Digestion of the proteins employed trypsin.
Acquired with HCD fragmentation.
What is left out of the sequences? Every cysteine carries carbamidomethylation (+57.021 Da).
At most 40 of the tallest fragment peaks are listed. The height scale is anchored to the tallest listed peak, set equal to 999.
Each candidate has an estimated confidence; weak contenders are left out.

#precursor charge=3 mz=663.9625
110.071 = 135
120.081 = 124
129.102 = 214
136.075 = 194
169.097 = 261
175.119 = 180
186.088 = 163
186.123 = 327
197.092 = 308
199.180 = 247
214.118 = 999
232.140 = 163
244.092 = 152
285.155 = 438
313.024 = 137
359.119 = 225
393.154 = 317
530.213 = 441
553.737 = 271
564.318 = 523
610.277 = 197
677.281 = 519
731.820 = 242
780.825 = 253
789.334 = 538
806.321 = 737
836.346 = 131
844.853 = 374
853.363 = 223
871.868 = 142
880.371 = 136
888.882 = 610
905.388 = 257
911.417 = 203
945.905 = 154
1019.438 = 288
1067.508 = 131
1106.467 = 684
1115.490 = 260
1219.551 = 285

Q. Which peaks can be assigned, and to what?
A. y(1) at 175.119, y(2) at 232.140, y(8) at 1019.438, y(9) at 1106.467, y(9)++ at 553.737, y(10) at 1219.551, y(10)++ at 610.277, y(12)++ at 731.820, y(13)++ at 789.334, y(14)++ at 853.363, y(15)++ at 888.882, y(16)++ at 945.905, b(2) at 214.118, b(3) at 285.155, y(13)-NH3++ at 780.825, y(14)-NH3++ at 844.853, y(15)-NH3++ at 880.371, b(2)-NH3 at 197.092, a(2) at 186.123, internal-NA at 186.088, internal-QD at 244.092, internal-DNE at 359.119, H immonium at 110.071, F immonium at 120.081

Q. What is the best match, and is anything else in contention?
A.
  VNAQDNELSN(+0.98)VEFHCGR (confidence 0.99)

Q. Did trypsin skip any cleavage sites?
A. Count: 0.

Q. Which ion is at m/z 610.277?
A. That peak, m/z 610.277, is y(10)++: the last 10 residues (LSNVEFHCGR), charge 2+.

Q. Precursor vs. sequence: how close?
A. Calc. m/z 663.9622, error +0.5 ppm.

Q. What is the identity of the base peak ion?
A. m/z 214.118 corresponds to b(2), i.e. the first 2 residues (VN), charge 1+.